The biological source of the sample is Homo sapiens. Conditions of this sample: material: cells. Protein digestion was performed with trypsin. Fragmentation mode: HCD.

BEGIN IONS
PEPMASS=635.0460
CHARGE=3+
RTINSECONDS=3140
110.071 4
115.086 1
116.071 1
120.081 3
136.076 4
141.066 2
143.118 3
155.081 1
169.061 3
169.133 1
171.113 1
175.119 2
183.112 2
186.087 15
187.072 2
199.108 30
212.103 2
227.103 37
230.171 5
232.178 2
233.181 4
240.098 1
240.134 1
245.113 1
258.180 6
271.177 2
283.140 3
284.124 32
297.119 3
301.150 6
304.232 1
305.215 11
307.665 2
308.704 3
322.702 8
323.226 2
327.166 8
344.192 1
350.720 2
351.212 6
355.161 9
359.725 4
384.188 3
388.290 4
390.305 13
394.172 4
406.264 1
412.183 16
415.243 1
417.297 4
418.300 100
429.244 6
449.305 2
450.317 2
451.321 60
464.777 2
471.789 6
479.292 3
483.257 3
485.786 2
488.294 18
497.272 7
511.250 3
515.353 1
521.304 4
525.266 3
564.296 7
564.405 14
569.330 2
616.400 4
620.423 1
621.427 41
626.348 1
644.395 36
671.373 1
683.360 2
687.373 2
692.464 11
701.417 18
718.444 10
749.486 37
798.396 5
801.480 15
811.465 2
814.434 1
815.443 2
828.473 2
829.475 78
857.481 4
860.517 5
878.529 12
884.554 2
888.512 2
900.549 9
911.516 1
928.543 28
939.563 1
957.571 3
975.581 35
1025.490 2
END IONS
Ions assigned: 451.321: y1 +K[TMTpro]; 564.405: y2 +L; 621.427: y3 +G; 692.464: y4 +A; 749.486: y5 +G; 878.529: y6 +E; 975.581: y7 +P; 488.294: y7 2+; 418.300: b1 +[TMTpro]-L; 515.353: b2 +P; 644.395: b3 +E; 701.417: b4 +G; 829.475: b5 +Q; 928.543: b6 +V; 860.517: y6-H2O; 957.571: y7-H2O; 479.292: y7-H2O 2+; 811.465: b5-H2O; 911.516: b6-NH3; 390.305: a1; 616.400: a3; 801.480: a5; 900.549: a6; 143.118: int. GL-CO; 169.061: int. EG-H2O; 171.113: int. GL; 186.087: int. GQ; 187.072: int. EG; 199.108: int. PE-CO; 227.103: int. PE; 284.124: int. PEG; 355.161: int. PEGA; 412.183: int. PEGQ; 511.250: int. PEGQV; 525.266: int. PEGAGL; 305.215: cleaved tag
Likeliest peptide: [TMTpro]-LPEGQVPEGAGLK[TMTpro], probability 99%
Modifications: a TMTpro tag on the N-terminus and a TMTpro tag on K13
Precursor mass error: +4.7 ppm
Intensity explained: 78%
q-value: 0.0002
Source protein: Protein AHNAK2 (AHNAK2, Q8IVF2)
Species: Homo sapiens
Precursor neutral mass: 1902.116 Da
Order taken from the database: none